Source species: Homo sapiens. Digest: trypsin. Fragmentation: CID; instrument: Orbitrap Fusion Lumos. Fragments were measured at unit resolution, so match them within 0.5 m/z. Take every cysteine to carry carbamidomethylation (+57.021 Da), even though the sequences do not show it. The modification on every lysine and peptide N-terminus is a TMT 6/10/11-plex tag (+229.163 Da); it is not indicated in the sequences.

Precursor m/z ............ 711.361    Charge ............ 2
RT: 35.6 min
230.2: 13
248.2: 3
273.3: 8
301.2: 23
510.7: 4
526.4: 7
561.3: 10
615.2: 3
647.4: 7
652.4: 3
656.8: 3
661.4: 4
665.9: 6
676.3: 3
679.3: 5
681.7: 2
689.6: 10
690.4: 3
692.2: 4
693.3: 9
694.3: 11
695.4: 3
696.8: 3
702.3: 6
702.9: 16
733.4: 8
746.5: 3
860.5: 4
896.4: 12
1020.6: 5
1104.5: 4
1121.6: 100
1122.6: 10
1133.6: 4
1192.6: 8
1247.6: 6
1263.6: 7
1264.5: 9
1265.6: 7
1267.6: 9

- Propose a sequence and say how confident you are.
  APQYGNCLNR
Estimated confidence: 99%
Next best: none close

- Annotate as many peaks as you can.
  1121.6: y9, 301.2: b1, 896.4: y7, 1122.6: y9 13C, 561.3: y9++, 689.6: b4, 733.4: y6, 273.3: a1, 526.4: b3, 1247.6: b9, 1020.6: b7, 1104.5: y9-NH3, 1133.6: b8, 661.4: a4, 860.5: b6, 690.4: b4 13C, 746.5: b5, 676.3: y5